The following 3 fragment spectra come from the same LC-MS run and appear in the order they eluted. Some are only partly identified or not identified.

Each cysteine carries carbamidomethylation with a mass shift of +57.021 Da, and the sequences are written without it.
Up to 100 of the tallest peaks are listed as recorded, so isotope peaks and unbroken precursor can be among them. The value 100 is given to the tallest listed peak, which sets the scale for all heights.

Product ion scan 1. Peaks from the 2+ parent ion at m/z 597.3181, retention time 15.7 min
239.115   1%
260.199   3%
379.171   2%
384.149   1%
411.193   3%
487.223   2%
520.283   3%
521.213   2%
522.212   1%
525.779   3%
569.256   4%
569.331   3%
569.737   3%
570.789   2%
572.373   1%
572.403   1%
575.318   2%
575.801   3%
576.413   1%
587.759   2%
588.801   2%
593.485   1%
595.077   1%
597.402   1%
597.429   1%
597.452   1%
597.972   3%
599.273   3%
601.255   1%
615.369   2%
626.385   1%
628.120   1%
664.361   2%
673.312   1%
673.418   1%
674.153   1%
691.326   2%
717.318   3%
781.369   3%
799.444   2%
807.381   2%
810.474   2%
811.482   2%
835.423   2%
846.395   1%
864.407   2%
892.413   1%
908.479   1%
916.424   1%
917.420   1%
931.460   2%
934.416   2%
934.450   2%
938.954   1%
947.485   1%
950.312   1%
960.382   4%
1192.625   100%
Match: GPNDHTIAQIK
Certainty: 75%
Precursor neutral mass: 1192.622 Da
Ions assigned: 260.199 is y2 +IK | 572.373 is y5 +IAQ | 673.418 is y6 +T | 810.474 is y7 +H | 520.283 is y9++ +ND | 384.149 is b4 | 521.213 is b5 +H | 934.450 is b9 | 908.479 is y8-NH3 | 717.318 is b7-H2O | 916.424 is b9-H2O | 917.420 is b9-NH3 | 588.801 is precursor-NH3++

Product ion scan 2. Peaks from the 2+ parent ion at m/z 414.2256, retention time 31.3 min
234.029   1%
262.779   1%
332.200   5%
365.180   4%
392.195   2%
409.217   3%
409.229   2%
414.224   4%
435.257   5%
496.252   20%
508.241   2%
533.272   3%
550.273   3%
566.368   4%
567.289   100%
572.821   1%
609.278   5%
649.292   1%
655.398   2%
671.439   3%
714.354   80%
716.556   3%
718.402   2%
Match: LFASSFR
Certainty: 99%
Monoisotopic mass: 826.4337 Da
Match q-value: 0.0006
Precursor neutral mass: 826.437 Da
Residues the ladder does not order: S5-R7
Ions assigned: 409.217 is y3 +SFR | 496.252 is y4 +S | 567.289 is y5 +A | 714.354 is y6 +F | 332.200 is b3 +LFA | 392.195 is y3-NH3 | 550.273 is y5-NH3 | 414.224 is precursor++

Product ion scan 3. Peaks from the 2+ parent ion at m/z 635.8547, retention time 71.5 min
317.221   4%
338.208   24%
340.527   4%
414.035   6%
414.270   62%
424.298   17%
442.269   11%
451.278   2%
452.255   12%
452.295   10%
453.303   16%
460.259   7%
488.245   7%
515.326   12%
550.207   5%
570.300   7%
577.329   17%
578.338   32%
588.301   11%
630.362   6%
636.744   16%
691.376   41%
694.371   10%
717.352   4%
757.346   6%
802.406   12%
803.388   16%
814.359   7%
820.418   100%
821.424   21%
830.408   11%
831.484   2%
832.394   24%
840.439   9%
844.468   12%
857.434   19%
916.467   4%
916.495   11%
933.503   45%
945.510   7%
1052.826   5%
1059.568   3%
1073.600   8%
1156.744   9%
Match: (-17.03)-QLLLENYPLGK
Certainty: 99%
Monoisotopic mass: 1269.6969 Da
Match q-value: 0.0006
Precursor neutral mass: 1269.695 Da
Residues the ladder does not order: Q1-L3, L9-K11
Ions assigned: 317.221 is y3 +LGK | 414.270 is y4 +P | 577.329 is y5 +Y | 691.376 is y6 +N | 820.418 is y7 +E | 933.503 is y8 +L | 338.208 is b3 +(-17.03)-QLL | 694.371 is b6 +LEN | 857.434 is b7 +Y | 802.406 is y7-H2O | 803.388 is y7-NH3 | 916.467 is y8-NH3 | 821.424 is y7 M+1

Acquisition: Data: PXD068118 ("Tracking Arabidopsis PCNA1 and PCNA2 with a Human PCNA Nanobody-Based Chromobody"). Sample species: Arabidopsis thaliana. Buds cross-linked with formaldehyde, nuclear extract sonicated, RFP-Trap magnetic agarose immunoprecipitation, Laemmli elution, methanol precipitation, DTT/iodoacetamide, trypsin digestion; nanoElute 2 with Aurora 25 cm C18 column, 70-min gradient, timsTOF Pro 2 DDA. Sample details: material: flower buds; treatment: pull-down with RFP-Trap; extract: formaldehyde cross-linked RFP-Trap immunoprecipitate. Digestion enzyme: trypsin. Measured on timsTOF Pro 2.